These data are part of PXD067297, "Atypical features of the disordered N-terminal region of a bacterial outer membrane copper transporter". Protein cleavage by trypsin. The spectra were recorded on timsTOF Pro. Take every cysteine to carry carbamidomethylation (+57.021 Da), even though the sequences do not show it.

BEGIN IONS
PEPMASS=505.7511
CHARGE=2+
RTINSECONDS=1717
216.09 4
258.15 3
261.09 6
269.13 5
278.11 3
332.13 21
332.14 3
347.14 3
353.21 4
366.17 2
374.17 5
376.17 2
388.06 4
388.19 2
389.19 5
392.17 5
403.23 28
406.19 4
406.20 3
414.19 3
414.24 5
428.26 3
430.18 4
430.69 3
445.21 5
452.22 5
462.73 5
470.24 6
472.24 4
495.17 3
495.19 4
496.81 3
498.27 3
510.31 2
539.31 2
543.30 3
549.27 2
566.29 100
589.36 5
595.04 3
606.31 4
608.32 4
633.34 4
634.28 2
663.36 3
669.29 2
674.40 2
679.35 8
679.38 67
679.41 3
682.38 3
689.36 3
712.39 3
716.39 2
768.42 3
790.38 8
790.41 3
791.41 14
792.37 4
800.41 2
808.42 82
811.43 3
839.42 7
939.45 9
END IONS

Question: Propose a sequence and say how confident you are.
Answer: AMELYVER
Confidence: very strong

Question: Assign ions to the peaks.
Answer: b3 at 332.13, internal MEL at 374.17, y3 at 403.23, b4 at 445.21, y7²⁺ at 470.24, y4-NH3 at 549.27, y4 at 566.29, y5 at 679.38, y6-H2O at 790.41, y6 at 808.42, y7 at 939.45

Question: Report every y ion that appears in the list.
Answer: y3, y4, y5, y6 and y7.

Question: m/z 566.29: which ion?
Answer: m/z 566.29 is assigned as y4, that is, the last 4 residues (YVER), charge 1+.

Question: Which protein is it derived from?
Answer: Biotin synthesis protein bioC (bioC, A0A0H3C6I4), residues 241 to 248.